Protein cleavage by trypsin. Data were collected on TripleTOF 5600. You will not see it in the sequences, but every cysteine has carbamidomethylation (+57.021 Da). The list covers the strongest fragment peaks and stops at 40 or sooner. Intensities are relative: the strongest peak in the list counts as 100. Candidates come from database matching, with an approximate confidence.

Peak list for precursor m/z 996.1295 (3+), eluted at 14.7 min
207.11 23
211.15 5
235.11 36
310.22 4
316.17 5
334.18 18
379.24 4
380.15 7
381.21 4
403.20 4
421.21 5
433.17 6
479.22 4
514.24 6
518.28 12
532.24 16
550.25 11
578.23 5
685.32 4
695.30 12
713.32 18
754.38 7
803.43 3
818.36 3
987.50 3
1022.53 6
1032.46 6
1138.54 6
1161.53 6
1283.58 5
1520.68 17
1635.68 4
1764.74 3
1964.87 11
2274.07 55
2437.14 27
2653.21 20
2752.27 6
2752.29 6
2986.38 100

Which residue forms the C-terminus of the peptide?
Lysine (K)

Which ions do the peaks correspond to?
  381.21 y3
  518.28 y4
  803.43 y6
  1161.53 y9
  1520.68 y12
  1635.68 y13
  818.36 y13 2+
  1764.74 y14
  1964.87 y16
  1032.46 y17 2+
  2274.07 y19
  2437.14 y20
  1283.58 y21 2+
  2653.21 y22
  2752.29 y23
  235.11 b2
  334.18 b3
  421.21 b4
  550.25 b5
  713.32 b6
  1022.53 b9
  316.17 b3-H2O
  403.20 b4-H2O
  532.24 b5-H2O
  695.30 b6-H2O
  207.11 a2
  685.32 a6
  2986.38 parent

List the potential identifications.
  SFVSEYPIVSIEDPFDQDDWVHYAK (99%)

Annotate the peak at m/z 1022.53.
The signal at m/z 1022.53 is annotated b9: the first 9 residues (SFVSEYPIV), charge 1+.